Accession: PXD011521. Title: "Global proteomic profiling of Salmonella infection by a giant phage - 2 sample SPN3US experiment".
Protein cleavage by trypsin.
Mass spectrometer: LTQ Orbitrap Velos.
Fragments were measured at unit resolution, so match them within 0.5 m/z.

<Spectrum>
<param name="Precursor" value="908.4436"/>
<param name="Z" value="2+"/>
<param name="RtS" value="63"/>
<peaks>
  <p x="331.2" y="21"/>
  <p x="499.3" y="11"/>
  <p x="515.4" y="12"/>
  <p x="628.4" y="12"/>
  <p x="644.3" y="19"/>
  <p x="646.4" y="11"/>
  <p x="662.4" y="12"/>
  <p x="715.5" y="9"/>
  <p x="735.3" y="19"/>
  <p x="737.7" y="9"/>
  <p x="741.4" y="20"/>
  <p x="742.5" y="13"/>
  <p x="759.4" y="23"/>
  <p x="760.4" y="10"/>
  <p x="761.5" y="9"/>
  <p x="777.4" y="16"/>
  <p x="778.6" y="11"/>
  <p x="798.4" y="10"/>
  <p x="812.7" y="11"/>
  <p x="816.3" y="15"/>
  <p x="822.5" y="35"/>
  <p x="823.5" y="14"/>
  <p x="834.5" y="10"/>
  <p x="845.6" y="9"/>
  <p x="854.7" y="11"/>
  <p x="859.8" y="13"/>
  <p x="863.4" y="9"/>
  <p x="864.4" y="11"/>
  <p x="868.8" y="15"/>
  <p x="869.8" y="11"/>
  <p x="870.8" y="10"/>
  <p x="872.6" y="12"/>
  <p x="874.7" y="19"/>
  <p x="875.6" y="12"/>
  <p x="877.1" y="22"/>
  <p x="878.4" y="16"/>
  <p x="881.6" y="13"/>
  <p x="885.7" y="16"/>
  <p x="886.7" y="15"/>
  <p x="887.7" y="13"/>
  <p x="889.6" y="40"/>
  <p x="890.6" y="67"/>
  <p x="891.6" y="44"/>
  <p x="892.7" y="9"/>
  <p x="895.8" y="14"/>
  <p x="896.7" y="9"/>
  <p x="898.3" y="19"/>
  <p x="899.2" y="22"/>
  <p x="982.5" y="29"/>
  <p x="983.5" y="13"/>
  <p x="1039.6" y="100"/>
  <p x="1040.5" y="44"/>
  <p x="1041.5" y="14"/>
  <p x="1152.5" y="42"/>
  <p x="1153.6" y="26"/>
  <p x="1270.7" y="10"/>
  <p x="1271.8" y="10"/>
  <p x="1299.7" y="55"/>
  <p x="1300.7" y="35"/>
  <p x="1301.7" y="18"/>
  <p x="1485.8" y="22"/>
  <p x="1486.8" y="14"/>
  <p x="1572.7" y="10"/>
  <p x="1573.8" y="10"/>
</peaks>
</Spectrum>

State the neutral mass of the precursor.
M = (m/z − 1.00728) × 2 = 1814.873 Da.

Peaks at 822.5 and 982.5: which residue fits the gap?
The spacing of 160.0 matches cysteine (C) with carbamidomethylation, whose residue mass is 160.0.

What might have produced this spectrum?
TASTGVFLGC[+57.0215]SGYALSPK, 0.99

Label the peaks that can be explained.
  331.2 y3
  499.3 b6-H2O
  515.4 y5
  646.4 b7-H2O
  735.3 y7
  759.4 b8-H2O
  760.4 b8-H2O M+1
  777.4 b8
  822.5 y8
  823.5 y8 M+1
  834.5 b9
  982.5 y9
  983.5 y9 M+1
  1039.6 y10
  1040.5 y10 M+1
  1152.5 y11
  1153.6 y11 M+1
  1299.7 y12
  1300.7 y12 M+1
  1485.8 b15
  1486.8 b15 M+1
  1572.7 b16
  1573.8 b16 M+1

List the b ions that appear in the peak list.
b8, b9, b15 and b16.

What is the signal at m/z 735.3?
m/z 735.3 corresponds to y7, i.e. the last 7 residues (GYALSPK), charge 1+.

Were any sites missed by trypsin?
Count: 0.

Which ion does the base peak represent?
The peak at m/z 1039.6 is the ion y10, which here means the last 10 residues (GCSGYALSPK), charge 1+.